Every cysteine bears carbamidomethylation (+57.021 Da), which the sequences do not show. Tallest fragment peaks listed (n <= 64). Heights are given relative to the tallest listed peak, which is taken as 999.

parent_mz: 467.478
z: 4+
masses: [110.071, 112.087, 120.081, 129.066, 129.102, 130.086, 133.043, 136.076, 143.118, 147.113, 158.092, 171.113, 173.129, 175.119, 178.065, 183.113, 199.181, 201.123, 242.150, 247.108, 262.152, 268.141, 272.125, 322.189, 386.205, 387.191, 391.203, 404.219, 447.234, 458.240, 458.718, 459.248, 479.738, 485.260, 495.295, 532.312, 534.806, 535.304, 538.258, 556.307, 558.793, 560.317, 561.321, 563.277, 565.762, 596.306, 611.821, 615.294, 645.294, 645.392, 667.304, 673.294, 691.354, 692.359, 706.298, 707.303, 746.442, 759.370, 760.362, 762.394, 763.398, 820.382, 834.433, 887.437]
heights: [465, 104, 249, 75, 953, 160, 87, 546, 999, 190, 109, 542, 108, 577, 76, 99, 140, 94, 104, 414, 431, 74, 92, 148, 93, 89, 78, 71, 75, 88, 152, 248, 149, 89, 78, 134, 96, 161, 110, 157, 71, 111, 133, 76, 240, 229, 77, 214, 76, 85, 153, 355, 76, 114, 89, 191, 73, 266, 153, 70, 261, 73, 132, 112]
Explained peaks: 147.113: y1 +K | 404.219: y3 +QE | 532.312: y4 +K | 645.392: y5 +L | 746.442: y6 +T | 129.102: y1-H2O | 130.086: y1-NH3 | 386.205: y3-H2O | 387.191: y3-NH3 | 110.071: imm. H | 136.076: imm. Y
Call: QYDM[Oxidation]HTEVTTLKQEK
Conf.: 0.90
Could also be: none
Theoretical neutral mass: 1865.8829 Da

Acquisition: Sample from Homo sapiens. Protease used: trypsin. MS/MS acquired on Q Exactive HF.